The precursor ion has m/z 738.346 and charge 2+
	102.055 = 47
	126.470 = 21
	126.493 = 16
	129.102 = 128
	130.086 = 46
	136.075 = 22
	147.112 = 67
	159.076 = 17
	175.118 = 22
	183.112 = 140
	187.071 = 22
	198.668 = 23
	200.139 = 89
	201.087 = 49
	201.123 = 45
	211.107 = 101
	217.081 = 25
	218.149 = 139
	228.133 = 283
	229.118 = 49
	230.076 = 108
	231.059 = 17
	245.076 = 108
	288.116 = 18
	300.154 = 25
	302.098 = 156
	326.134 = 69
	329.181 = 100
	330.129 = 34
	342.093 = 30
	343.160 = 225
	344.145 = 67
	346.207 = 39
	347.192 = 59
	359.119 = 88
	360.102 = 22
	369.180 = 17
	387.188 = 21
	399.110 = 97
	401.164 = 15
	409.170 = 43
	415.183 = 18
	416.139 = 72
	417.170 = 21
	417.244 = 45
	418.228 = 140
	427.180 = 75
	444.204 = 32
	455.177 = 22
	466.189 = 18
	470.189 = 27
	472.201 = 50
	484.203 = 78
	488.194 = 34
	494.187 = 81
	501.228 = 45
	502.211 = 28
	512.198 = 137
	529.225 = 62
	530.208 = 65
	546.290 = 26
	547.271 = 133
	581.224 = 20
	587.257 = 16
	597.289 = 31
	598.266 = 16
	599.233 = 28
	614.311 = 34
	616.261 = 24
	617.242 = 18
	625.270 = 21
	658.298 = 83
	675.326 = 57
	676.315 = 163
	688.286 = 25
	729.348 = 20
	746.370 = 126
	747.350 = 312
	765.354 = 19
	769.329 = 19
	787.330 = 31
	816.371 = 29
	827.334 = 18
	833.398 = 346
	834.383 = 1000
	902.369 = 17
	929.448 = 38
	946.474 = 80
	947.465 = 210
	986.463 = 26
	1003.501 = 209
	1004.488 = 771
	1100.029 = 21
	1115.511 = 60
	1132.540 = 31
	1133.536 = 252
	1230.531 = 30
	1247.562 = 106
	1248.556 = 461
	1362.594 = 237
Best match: INDEGLSAEEAQ[+0.9840]AK 98%
Modifications: deamidation on Q12
Molecular formula: C60H98N16O27
Theoretical neutral mass: 1474.6787 Da
Matched intensity: 72%
Bond coverage: 13 of 13
Protein: ACB domain-containing protein (SMACR_01001, A0A8S8ZKQ8)
Protein positions: 62-75
Precursor neutral mass: 1474.677 Da
Order not fixed by the main ion series: none
Peaks accounted for: {"imm E": 102.055, "y1-H2O": 129.102, "y1-NH3": 130.086, "y1": 147.112, "internal-SA": 159.076, "internal-EG": 187.071, "a2": 200.139, "internal-AE": 201.087, "y2-NH3": 201.123, "b2-NH3": 211.107, "internal-DE-CO": 217.081, "y2": 218.149, "b2": 228.133, "internal-ND": 230.076, "internal-DE": 245.076, "internal-SAE": 288.116, "internal-EGL": 300.154, "internal-DEG": 302.098, "b3-NH3": 326.134, "y3-H2O": 329.181, "internal-AEE": 330.129, "b3": 343.160, "y3": 347.192, "internal-NDE": 359.119, "internal-EGLS": 387.188, "internal-AEEA": 401.164, "internal-DEGL": 415.183, "internal-NDEG": 416.139, "y4": 418.228, "a4": 444.204, "b4-NH3": 455.177, "b4": 472.201, "a5": 501.228, "b5-NH3": 512.198, "b5": 529.225, "y5": 547.271, "y6-H2O": 658.298, "y6": 676.315, "y7": 747.350, "y8-H2O": 816.371, "y8": 834.383, "y9-H2O": 929.448, "y9": 947.465, "y10": 1004.488, "y11-H2O": 1115.511, "y11": 1133.536, "y12": 1248.556, "y13": 1362.594}

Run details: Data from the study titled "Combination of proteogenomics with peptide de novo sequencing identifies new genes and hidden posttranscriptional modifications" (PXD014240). Sample source (organism): Sordaria macrospora. Conditions of this sample: strain: R19027 (wild type); genotype: wild type; genome: PRJNA391581; material: mycelium; time: 7 days; medium: BMM liquid medium; method: trypsin digestion, pH 8. Enzymatic digestion was performed using trypsin.